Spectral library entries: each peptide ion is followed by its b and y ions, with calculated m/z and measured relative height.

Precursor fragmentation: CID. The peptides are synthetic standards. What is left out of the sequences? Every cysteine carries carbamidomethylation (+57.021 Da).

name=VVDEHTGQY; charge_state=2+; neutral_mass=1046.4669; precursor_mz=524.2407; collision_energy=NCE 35
182.081 : 13 "y1",
199.144 : 20 "b2",
310.140 : 2 "y2",
314.171 : 4 "b3",
425.172 : 5 "y7^2+",
433.704 : 15 "b8^2+",
443.214 : 1 "b4",
468.209 : 5 "y4",
474.707 : 3 "y8^2+",
580.273 : 7 "b5",
605.268 : 3 "y5",
681.320 : 3 "b6",
734.310 : 5 "y6",
738.342 : 4 "b7",
849.337 : 100 "y7",
866.400 : 45 "b8",
948.406 : 5 "y8"

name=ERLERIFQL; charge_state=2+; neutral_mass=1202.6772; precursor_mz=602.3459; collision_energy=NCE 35
260.160 : 2 "y2",
286.151 : 5 "b2",
342.693 : 7 "b5^2+",
399.235 : 3 "b3",
407.229 : 2 "y3",
472.769 : 6 "b7^2+",
520.313 : 2 "y4",
528.278 : 22 "b4",
536.799 : 44 "b8^2+",
537.825 : 100 "y8^2+",
676.414 : 12 "y5",
684.379 : 2 "b5",
805.457 : 4 "y6",
918.541 : 13 "y7"

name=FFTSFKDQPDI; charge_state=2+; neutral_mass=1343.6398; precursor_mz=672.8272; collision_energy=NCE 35
247.129 : 3 "y2",
295.144 : 23 "b2",
344.182 : 66 "y3",
358.185 : 3 "y6^2+",
396.192 : 15 "b3",
431.719 : 2 "y7^2+",
437.211 : 2 "b7^2+",
472.240 : 3 "y4",
483.224 : 5 "b4",
501.240 : 3 "b8^2+",
525.759 : 15 "y9^2+",
549.766 : 5 "b9^2+",
587.267 : 5 "y5",
599.293 : 18 "y10^2+",
607.280 : 74 "b10^2+",
630.292 : 15 "b5",
715.362 : 20 "y6",
758.387 : 3 "b6",
862.430 : 25 "y7",
873.414 : 5 "b7",
949.463 : 31 "y8",
1001.473 : 100 "b8",
1050.510 : 69 "y9"

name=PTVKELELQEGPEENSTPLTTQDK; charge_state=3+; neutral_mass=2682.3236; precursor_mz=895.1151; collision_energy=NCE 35
298.176 : 2 "b3",
353.193 : 2 "y6^2+",
390.198 : 4 "y3",
401.719 : 2 "y7^2+",
426.271 : 2 "b4",
452.243 : 2 "y8^2+",
491.246 : 12 "y4",
495.759 : 3 "y9^2+",
519.795 : 2 "b9^2+",
555.314 : 2 "b5",
584.316 : 4 "b10^2+",
592.294 : 21 "y5",
612.827 : 5 "b11^2+",
617.302 : 3 "y11^2+",
661.354 : 2 "b12^2+",
668.398 : 10 "b6",
681.823 : 2 "y12^2+",
705.378 : 4 "y6",
725.875 : 9 "b13^2+",
730.349 : 18 "y13^2+",
758.860 : 19 "y14^2+",
790.396 : 23 "b14^2+",
797.440 : 24 "b7",
802.430 : 100 "y7",
823.381 : 19 "y15^2+",
847.418 : 21 "b15^2+",
887.411 : 16 "y16^2+",
903.478 : 11 "y8",
910.524 : 24 "b8",
941.457 : 21 "b17^2+",
943.953 : 8 "y17^2+",
989.984 : 3 "b18^2+",
990.510 : 18 "y9",
1008.474 : 6 "y18^2+",
1038.583 : 23 "b9",
1046.526 : 15 "b19^2+",
1065.016 : 3 "y19^2+",
1097.050 : 5 "b20^2+",
1104.553 : 20 "y10",
1129.537 : 4 "y20^2+",
1147.573 : 4 "b21^2+",
1167.626 : 24 "b10",
1193.585 : 5 "y21^2+",
1211.603 : 6 "b22^2+",
1224.647 : 19 "b11",
1233.596 : 15 "y11",
1243.119 : 4 "y22^2+",
1269.116 : 2 "b23^2+",
1321.700 : 1 "b12",
1362.638 : 1 "y12",
1450.742 : 3 "b13",
1459.691 : 7 "y13",
1516.713 : 4 "y14",
1645.755 : 1 "y15"

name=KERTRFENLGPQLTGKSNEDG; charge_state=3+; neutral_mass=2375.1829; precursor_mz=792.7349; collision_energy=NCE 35
414.246 : 2 "b3",
434.152 : 2 "y4",
474.257 : 12 "b7^2+",
521.184 : 4 "y5",
524.749 : 4 "y10^2+",
531.278 : 10 "b8^2+",
573.275 : 10 "y11^2+",
587.820 : 8 "b9^2+",
616.331 : 24 "b10^2+",
649.279 : 10 "y6",
658.328 : 2 "y13^2+",
664.857 : 6 "b11^2+",
671.395 : 8 "b5",
706.300 : 18 "y7",
715.350 : 14 "y14^2+",
728.886 : 80 "b12^2+",
785.428 : 18 "b13^2+",
807.348 : 8 "y8",
818.463 : 8 "b6",
835.952 : 24 "b14^2+",
864.463 : 47 "b15^2+",
920.432 : 20 "y9",
928.510 : 100 "b16^2+",
931.456 : 4 "y17^2+",
947.506 : 4 "b7",
972.026 : 6 "b17^2+",
981.979 : 6 "y18^2+",
1029.048 : 6 "b18^2+",
1060.030 : 8 "y19^2+",
1061.549 : 4 "b8",
1093.569 : 4 "b19^2+",
1124.551 : 2 "y20^2+",
1145.543 : 4 "y11",
1202.565 : 4 "y12",
1429.692 : 4 "y14"

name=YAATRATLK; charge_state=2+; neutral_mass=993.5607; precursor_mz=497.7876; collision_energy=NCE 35
147.113 : 15 "y1",
235.108 : 46 "b2",
260.197 : 17 "y2",
306.145 : 9 "b3",
345.219 : 4 "y6^2+",
361.245 : 4 "y3",
368.193 : 4 "b7^2+",
380.737 : 57 "y7^2+",
407.193 : 7 "b4",
416.256 : 48 "y8^2+",
424.735 : 7 "b8^2+",
432.282 : 9 "y4",
563.294 : 13 "b5",
588.383 : 11 "y5",
634.331 : 11 "b6",
689.430 : 28 "y6",
735.378 : 35 "b7",
760.468 : 89 "y7",
831.505 : 22 "y8",
848.462 : 100 "b8"

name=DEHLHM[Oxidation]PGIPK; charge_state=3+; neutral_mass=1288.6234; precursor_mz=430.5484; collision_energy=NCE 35
147.113 : 4 "y1",
244.166 : 22 "y2",
245.077 : 10 "b2",
256.166 : 19 "y5^2+",
316.643 : 28 "b5^2+",
329.683 : 23 "y6^2+",
382.136 : 13 "b3",
390.161 : 100 "b6^2+",
398.213 : 13 "y7^2+",
414.271 : 4 "y4",
454.755 : 24 "y8^2+",
467.198 : 18 "b8^2+",
495.220 : 5 "b4",
511.324 : 76 "y5",
523.740 : 78 "b9^2+",
572.266 : 9 "b10^2+",
632.279 : 23 "b5",
658.359 : 6 "y6",
779.314 : 6 "b6",
795.418 : 3 "y7",
1046.472 : 3 "b9"

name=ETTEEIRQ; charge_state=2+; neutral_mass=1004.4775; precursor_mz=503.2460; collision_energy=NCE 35
147.076 : 5 "y1",
231.098 : 7 "b2",
303.178 : 100 "y2",
332.145 : 3 "b3",
337.677 : 1 "y5^2+",
388.201 : 22 "y6^2+",
416.262 : 42 "y3",
430.211 : 6 "b7^2+",
438.725 : 7 "y7^2+",
461.188 : 4 "b4",
545.304 : 36 "y4",
590.230 : 4 "b5",
674.347 : 10 "y5",
703.314 : 6 "b6",
775.394 : 12 "y6",
859.416 : 10 "b7"

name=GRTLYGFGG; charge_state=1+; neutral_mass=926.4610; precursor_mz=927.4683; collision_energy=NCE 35
280.129 : 6 "y3",
315.178 : 9 "b3",
337.151 : 5 "y4",
428.262 : 10 "b4",
500.214 : 18 "y5",
591.325 : 18 "b5",
613.298 : 17 "y6",
648.346 : 28 "b6",
714.346 : 7 "y7",
795.415 : 25 "b7",
852.436 : 100 "b8",
870.447 : 28 "y8"

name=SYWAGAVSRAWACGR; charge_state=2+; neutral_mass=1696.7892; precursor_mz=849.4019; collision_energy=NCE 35
251.103 : 3 "b2",
392.171 : 21 "y3",
437.182 : 21 "b3",
438.716 : 6 "y7^2+",
463.208 : 39 "y4",
482.233 : 12 "y8^2+",
489.743 : 12 "b9^2+",
508.219 : 21 "b4",
525.262 : 9 "b10^2+",
531.767 : 9 "y9^2+",
565.241 : 12 "b5",
567.285 : 12 "y10^2+",
595.796 : 42 "y11^2+",
618.301 : 30 "b11^2+",
631.315 : 64 "y12^2+",
636.278 : 39 "b6",
649.287 : 67 "y5",
653.820 : 9 "b12^2+",
720.325 : 100 "y6",
724.354 : 48 "y13^2+",
733.835 : 6 "b13^2+",
735.346 : 39 "b7",
762.346 : 24 "b14^2+",
805.886 : 45 "y14^2+",
822.378 : 55 "b8",
876.426 : 6 "y7",
963.458 : 15 "y8",
978.479 : 55 "b9",
1049.516 : 48 "b10",
1062.526 : 9 "y9",
1133.563 : 9 "y10",
1190.585 : 12 "y11",
1235.596 : 64 "b11",
1261.622 : 12 "y12",
1306.633 : 42 "b12",
1466.663 : 15 "b13",
1523.685 : 48 "b14"

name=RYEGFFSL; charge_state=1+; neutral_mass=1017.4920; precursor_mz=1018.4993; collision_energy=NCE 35
320.172 : 10 "b2",
366.202 : 1 "y3",
449.214 : 100 "b3",
506.236 : 8 "b4",
653.304 : 9 "b5",
699.335 : 5 "y6",
800.373 : 26 "b6",
862.398 : 12 "y7",
887.405 : 51 "b7"